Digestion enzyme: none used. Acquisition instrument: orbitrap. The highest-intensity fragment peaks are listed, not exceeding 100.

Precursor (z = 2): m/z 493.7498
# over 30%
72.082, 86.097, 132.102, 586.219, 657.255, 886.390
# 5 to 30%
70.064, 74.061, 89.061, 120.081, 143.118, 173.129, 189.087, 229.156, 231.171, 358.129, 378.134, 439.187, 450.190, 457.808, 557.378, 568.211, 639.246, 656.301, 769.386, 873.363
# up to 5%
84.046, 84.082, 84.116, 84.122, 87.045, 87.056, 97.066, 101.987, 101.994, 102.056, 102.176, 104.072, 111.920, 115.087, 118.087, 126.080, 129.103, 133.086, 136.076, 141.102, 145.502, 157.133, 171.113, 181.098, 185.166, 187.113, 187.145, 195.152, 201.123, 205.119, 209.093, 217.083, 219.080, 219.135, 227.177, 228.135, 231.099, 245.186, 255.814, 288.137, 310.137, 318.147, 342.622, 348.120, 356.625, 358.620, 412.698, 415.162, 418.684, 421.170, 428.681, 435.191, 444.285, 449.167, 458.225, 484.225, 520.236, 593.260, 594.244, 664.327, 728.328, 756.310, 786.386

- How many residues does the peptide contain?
  Number of residues: 9.

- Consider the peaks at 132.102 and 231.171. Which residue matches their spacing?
  It works out to 99.069, which fits valine (V) (residue mass 99.068).

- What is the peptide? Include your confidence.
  {"[-17.0265]-QPTEM[+15.9949]AVVL": "99%"}

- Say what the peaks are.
  70.064 -> imm P; 72.082 -> imm V; 74.061 -> imm T; 84.046 -> a1; 86.097 -> imm L/I; 102.056 -> imm E; 132.102 -> y1; 143.118 -> internal-AV-28; 171.113 -> internal-AV; 181.098 -> a2; 209.093 -> b2; 219.080 -> internal-M[+15.9949]A; 231.099 -> internal-TE; 231.171 -> y2; 310.137 -> b3; 318.147 -> internal-M[+15.9949]AV; 348.120 -> internal-EM[+15.9949]A; 378.134 -> internal-TEM[+15.9949]; 421.170 -> b4-18; 439.187 -> b4; 568.211 -> b5-18; 586.219 -> b5; 593.260 -> b6-64; 639.246 -> b6-18; 657.255 -> b6

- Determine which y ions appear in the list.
  y1 and y2.

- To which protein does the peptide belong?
  G-protein coupled receptor family C group 5 member B (GPRC5B, Q9NZH0), residues 377 to 385.

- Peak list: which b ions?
  b2, b3, b4, b5 and b6.

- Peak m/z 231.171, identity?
  m/z 231.171: y2, the last 2 residues (VL), charge 1+.